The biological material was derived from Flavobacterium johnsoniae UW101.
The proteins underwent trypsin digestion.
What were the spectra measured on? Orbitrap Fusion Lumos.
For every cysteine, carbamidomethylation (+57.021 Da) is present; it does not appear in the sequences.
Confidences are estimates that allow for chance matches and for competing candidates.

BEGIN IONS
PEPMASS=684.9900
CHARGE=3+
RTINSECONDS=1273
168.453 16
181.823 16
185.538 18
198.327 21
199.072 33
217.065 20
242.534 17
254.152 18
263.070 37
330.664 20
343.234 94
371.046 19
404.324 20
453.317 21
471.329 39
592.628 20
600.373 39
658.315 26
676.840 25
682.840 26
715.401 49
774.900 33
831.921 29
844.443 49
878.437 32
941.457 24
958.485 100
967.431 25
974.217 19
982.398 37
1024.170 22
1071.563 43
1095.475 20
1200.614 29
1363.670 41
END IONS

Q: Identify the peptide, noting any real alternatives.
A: M(ox)DQNGKYELNEDEKPVK (99%)

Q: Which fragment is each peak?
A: 343.234 (y3), 471.329 (y4), 600.373 (y5), 715.401 (y6), 844.443 (y7), 958.485 (y8), 1071.563 (y9), 1200.614 (y10), 1363.670 (y11), 774.900 (y13²⁺), 831.921 (y14²⁺), 263.070 (b2), 982.398 (b8), 1095.475 (b9), 453.317 (y4-H2O), 941.457 (y8-NH3), 199.072 (b2-CH4SO)

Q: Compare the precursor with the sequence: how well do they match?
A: Referenced to the computed m/z of 684.9896, the error is +0.6 ppm.

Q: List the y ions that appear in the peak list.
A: y3, y4, y5, y6, y7, y8, y9, y10, y11, y13 and y14.